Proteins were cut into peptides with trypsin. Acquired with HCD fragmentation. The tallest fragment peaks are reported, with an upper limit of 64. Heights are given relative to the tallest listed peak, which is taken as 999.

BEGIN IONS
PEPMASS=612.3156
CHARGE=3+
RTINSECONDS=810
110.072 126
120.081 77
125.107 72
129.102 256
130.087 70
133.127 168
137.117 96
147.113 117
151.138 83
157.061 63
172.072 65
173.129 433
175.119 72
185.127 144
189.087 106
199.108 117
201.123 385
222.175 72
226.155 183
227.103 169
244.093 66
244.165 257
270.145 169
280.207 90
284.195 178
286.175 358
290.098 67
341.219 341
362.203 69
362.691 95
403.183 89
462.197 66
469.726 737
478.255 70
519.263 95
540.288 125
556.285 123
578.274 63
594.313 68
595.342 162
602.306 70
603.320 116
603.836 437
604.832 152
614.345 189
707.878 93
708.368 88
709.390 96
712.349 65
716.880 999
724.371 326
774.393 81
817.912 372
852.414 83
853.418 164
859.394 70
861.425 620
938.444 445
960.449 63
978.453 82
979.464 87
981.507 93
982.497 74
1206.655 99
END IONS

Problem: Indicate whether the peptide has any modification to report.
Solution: Modifications to report: none.

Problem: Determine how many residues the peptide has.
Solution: Number of residues: 17.

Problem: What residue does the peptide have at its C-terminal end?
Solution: Lysine, K.

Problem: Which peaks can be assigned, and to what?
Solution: 716.880 (y13++); 861.425 (y16++); 603.836 (y11++); 173.129 (a2+); 201.123 (b2+); 817.912 (y15++); 724.371 (y7+); 129.102 (y1-H2O+); 226.155 (int(PK)); 227.103 (int(PE)); 270.145 (b3-H2O+); 853.418 (y8+); 110.072 (immonium H); 556.285 (y5+); 199.108 (int(PE-CO)); 147.113 (y1+); 1206.655 (y11+); 709.390 (int(PEPKKE)); 362.691 (y7++); 981.507 (y9+); 707.878 (y13-H2O++); 403.183 (b4+); 708.368 (y13-NH3++); 852.414 (y16-H2O++); 774.393 (y14++); 130.087 (y1-NH3+); 362.203 (y3+); 290.098 (int(SSD))

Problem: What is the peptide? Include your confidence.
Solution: LSSDPEPKKEPAGHSQK
Estimated confidence: 99%

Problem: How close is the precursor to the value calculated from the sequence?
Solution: Computed m/z 612.3146, giving +1.6 ppm error.